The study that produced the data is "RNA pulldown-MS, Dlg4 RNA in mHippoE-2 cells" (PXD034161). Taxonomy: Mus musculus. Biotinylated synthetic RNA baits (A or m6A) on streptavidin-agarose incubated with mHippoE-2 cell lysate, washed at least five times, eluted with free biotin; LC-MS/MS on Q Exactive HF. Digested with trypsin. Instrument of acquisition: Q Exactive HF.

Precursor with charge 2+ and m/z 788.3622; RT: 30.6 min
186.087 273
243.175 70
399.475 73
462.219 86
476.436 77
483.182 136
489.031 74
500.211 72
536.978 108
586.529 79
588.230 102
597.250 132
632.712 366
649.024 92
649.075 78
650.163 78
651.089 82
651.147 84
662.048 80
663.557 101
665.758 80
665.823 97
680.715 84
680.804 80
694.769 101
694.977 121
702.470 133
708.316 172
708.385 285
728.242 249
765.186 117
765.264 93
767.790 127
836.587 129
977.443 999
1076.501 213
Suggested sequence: NANAEVPSTTEDAEK (prob. 90%)
Monoisotopic mass: 1574.7060 Da
Cleavages seen: 4 of 14
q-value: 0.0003
Protein match: Axin-1 (Axin1, O35625)
Species: Mus musculus
Precursor neutral mass: 1574.710 Da
Fragment assignments: 186.09 (b2), 462.22 (y4), 483.18 (b5-17), 500.21 (b5), 977.44 (y9), 1076.50 (y10)